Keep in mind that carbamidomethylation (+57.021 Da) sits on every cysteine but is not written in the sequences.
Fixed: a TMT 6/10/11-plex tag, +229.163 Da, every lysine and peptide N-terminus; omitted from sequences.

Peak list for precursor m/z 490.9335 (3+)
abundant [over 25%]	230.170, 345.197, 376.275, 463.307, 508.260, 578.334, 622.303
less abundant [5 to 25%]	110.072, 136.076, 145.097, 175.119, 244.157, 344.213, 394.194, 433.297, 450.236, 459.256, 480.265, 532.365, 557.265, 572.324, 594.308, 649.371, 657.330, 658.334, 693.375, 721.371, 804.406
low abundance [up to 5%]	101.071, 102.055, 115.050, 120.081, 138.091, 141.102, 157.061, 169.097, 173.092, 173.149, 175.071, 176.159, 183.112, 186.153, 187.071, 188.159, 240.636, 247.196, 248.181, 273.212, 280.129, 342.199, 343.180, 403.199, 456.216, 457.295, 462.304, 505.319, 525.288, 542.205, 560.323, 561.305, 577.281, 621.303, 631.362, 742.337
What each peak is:
  136.076 immonium Y
  145.097 int(TA-CO)
  173.092 int(TA)
  187.071 int(AN(deam))
  230.170 cleaved tag
  345.197 b1
  376.275 y1
  463.307 y2
  480.265 a2
  508.260 b2
  560.323 y3-H2O
  561.305 y3-NH3
  578.334 y3
  594.308 a3
  622.303 b3
  631.362 y4-H2O
  649.371 y4
  693.375 a4
  721.371 b4
  804.406 b5-H2O
ID: DYNVTAN(deam)SK
Certainty: secure
Alternatives: -
Molecular formula: C58[13C]8H105N13[15N]2O22; Calculated mass: 1469.7768 Da; Precursor error: +1.3 ppm; Intensity explained: 67%; Backbone bonds with an ion: 8 of 8; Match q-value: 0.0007; Protein's organism: Homo sapiens; Residues whose order the peaks leave open: none

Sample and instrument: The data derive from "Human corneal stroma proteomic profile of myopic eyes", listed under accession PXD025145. The biological source of the sample is Homo sapiens. Recorded for this sample: run type: fraction series; material: corneal stroma tissue (surgical lenticule); clinical group: myopia; tmt channels: low myopia (3 pools) and high myopia (3 pools); fraction: fraction 2. Digestion was done with trypsin. Which instrument and fragmentation? Q Exactive and HCD.